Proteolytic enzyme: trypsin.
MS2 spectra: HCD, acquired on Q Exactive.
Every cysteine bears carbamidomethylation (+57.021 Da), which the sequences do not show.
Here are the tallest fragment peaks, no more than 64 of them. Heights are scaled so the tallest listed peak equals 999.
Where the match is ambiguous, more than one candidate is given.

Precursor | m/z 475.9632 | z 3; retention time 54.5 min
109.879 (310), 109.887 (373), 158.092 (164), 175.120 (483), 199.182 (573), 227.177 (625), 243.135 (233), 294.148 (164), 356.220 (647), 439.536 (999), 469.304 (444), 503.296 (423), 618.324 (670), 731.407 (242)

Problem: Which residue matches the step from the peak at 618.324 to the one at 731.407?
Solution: The interval measures 113.083 and matches leucine or isoleucine (L/I), residue mass 113.084.

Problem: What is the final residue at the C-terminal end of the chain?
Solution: R, arginine.

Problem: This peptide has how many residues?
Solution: A total of 12 residues.

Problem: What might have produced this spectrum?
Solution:
1. LLELILLDQTVR (confident)

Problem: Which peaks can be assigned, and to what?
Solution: y1-NH3 = 158.092, y1 = 175.120, a2 = 199.182, b2 = 227.177, int LE = 243.135, b3 = 356.220, b4 = 469.304, y4 = 503.296, y5 = 618.324, y6 = 731.407

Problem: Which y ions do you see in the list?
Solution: y1, y4, y5 and y6.

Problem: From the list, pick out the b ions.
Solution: b2, b3 and b4.

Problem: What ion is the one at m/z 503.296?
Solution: m/z 503.296 corresponds to y4, i.e. the last 4 residues (QTVR), charge 1+.

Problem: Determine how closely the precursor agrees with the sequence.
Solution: The calculated m/z comes out at 475.9607, for an error of +5.3 ppm.